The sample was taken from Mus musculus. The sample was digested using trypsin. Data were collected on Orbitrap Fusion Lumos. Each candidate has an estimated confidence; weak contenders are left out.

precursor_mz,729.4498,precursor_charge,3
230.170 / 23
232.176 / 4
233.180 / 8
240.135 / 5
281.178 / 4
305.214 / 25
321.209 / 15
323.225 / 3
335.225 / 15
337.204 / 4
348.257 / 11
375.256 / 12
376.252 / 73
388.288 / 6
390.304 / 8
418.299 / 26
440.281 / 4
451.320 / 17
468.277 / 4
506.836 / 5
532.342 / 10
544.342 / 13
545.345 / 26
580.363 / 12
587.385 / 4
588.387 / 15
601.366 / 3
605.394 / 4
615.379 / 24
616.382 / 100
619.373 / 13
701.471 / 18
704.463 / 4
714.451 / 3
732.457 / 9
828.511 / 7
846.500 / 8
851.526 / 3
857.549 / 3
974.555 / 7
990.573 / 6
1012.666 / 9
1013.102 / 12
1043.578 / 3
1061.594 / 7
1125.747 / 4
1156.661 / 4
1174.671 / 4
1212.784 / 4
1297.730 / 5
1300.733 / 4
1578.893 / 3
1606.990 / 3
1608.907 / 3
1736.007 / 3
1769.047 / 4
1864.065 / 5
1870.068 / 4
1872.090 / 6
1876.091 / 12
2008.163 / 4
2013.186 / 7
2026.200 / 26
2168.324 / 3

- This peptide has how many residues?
  Residues: 11.

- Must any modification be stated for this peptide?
  Yes. The peptide carries the following: a TMTpro tag on the N-terminus, a TMTpro tag on K9 and a TMTpro tag on K11.

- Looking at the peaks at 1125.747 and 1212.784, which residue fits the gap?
  The gap equals 87.037 and corresponds to serine (S), which has a residue mass of 87.032.

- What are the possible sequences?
  [TMTpro]-INSLNQSIK[TMTpro]EK[TMTpro], 0.99

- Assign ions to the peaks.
  305.214 -> cleaved tag; 390.304 -> a1; 418.299 -> b1; 451.320 -> y1; 506.836 -> y3²⁺; 532.342 -> b2; 580.363 -> y2; 601.366 -> b3-H2O; 619.373 -> b3; 704.463 -> a4; 714.451 -> b4-H2O; 732.457 -> b4; 846.500 -> b5; 974.555 -> b6; 1012.666 -> y3; 1043.578 -> b7-H2O; 1061.594 -> b7; 1125.747 -> y4; 1156.661 -> b8-H2O; 1174.671 -> b8; 1212.784 -> y5; 1606.990 -> b9; 1736.007 -> b10; 1769.047 -> y10